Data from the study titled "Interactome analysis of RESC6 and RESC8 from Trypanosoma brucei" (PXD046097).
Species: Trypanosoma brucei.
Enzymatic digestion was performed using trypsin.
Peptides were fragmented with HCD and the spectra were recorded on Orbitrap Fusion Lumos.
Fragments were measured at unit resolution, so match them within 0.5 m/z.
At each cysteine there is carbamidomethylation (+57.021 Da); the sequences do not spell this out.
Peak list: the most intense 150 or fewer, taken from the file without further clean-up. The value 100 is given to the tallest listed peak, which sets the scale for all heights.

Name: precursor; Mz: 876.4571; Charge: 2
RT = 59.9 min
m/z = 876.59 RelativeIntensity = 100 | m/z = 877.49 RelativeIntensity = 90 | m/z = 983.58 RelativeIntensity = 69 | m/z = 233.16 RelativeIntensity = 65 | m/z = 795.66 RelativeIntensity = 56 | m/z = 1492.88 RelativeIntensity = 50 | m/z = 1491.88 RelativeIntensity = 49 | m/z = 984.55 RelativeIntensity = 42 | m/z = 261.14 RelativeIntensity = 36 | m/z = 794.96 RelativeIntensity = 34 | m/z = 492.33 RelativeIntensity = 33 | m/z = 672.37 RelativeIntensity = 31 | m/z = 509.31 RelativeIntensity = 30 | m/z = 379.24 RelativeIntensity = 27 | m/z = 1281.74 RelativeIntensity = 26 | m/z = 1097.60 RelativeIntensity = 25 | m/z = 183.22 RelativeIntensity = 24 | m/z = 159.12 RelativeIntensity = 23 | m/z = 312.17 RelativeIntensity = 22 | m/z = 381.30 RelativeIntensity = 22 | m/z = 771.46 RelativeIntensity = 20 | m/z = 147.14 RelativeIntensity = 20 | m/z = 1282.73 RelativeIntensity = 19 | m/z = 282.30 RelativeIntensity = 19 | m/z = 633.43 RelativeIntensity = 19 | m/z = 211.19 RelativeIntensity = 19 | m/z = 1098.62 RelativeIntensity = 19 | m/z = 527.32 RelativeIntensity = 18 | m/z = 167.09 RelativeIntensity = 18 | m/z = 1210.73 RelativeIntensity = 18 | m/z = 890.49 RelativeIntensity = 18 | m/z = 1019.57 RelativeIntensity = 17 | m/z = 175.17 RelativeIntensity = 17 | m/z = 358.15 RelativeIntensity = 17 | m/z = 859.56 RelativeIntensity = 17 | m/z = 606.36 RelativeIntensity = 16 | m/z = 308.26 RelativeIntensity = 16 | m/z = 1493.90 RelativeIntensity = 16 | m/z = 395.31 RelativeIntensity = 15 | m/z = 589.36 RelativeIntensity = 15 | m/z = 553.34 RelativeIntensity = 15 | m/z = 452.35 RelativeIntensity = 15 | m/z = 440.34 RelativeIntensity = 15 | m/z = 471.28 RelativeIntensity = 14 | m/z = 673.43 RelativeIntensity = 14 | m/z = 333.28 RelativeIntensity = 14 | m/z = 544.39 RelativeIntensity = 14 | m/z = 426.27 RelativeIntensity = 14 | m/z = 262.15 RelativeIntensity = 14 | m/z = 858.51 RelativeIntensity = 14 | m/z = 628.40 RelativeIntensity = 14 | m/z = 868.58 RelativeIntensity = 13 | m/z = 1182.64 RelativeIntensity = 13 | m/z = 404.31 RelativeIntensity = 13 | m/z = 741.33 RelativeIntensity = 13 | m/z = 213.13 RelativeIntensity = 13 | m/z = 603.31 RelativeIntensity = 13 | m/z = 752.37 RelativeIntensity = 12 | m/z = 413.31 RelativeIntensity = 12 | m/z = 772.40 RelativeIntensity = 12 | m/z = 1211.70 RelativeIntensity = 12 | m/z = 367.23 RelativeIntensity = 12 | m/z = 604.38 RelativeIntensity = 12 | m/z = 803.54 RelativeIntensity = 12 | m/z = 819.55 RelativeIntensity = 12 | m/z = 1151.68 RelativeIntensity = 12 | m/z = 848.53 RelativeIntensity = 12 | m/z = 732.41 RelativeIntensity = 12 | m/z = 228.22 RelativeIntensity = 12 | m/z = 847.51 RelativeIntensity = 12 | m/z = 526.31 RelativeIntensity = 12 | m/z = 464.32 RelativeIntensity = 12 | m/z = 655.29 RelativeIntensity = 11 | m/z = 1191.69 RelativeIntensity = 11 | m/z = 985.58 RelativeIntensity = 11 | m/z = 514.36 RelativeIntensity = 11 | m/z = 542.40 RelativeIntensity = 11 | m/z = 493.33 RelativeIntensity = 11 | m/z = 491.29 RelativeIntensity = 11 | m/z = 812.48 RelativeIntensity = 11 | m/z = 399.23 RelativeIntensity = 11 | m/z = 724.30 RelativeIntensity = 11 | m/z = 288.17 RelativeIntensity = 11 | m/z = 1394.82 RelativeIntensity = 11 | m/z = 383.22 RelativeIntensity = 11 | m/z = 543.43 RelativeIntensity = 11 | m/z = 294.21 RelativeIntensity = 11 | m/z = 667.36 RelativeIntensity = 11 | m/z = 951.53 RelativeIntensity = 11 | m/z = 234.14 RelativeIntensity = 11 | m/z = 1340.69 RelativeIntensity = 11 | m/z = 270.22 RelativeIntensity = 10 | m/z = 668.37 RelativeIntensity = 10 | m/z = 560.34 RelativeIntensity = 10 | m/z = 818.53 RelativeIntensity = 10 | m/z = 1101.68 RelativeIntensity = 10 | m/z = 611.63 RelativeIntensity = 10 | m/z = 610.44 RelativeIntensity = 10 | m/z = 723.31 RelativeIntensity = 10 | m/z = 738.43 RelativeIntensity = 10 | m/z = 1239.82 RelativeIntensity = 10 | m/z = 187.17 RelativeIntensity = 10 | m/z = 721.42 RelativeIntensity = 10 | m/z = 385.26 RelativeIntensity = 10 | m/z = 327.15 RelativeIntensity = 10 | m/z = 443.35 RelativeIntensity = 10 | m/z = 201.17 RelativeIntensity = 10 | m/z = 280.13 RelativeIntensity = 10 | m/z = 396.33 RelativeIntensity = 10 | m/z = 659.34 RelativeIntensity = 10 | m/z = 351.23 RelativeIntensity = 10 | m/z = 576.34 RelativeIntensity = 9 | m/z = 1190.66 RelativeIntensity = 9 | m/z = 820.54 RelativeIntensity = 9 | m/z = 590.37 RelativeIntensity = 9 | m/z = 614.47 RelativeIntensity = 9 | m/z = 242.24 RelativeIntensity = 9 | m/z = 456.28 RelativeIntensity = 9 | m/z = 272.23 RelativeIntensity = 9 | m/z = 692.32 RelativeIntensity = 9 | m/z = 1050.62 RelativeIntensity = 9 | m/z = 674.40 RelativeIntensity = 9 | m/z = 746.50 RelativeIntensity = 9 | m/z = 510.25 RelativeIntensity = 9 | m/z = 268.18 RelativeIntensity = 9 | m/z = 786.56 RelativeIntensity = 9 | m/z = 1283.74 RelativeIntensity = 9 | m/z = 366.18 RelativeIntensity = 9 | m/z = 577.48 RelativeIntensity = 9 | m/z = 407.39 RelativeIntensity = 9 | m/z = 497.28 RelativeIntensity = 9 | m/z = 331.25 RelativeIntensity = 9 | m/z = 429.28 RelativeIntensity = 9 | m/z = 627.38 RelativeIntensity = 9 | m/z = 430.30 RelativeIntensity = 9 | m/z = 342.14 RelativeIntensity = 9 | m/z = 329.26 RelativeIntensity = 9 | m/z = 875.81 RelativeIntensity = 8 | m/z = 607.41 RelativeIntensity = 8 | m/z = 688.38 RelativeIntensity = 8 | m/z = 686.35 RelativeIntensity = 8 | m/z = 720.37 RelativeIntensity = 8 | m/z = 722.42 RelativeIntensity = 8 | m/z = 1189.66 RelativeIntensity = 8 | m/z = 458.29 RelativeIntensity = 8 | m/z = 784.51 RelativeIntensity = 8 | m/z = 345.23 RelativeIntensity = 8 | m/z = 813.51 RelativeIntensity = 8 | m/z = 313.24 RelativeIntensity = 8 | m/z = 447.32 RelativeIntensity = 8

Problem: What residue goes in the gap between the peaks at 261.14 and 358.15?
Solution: For a gap of 97.01, the match is proline (P), with residue mass 97.05.

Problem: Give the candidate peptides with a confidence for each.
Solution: YPPIALNPDVYQSFK (prob. 99%)

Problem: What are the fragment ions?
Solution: y1 = 147.14 | a2 = 233.16 | b2 = 261.14 | y2 = 294.21 | b3 = 358.15 | y3 = 381.30 | a4 = 443.35 | b4 = 471.28 | y4-H2O = 491.29 | y8²⁺ or y4-NH3 = 492.33 | y4 = 509.31 | y4 13C = 510.25 | a5 = 514.36 | b5 = 542.40 | y5 = 672.37 | y5 13C = 673.43 | y6 = 771.46 | y6 13C = 772.40 | y14²⁺ = 794.96 | b8-H2O = 848.53 | y8 = 983.58 | y8 13C = 984.55 | y9 = 1097.60 | y9 13C = 1098.62 | y10 = 1210.73 | y10 13C = 1211.70 | y11 = 1281.74 | y11 13C = 1282.73 | y12 = 1394.82 | y13 = 1491.88 | y13 13C = 1492.88

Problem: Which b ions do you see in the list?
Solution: b2, b3, b4 and b5.

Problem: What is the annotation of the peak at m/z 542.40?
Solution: The peak at m/z 542.40 comes from b5, that is, the first 5 residues (YPPIA), charge 1+.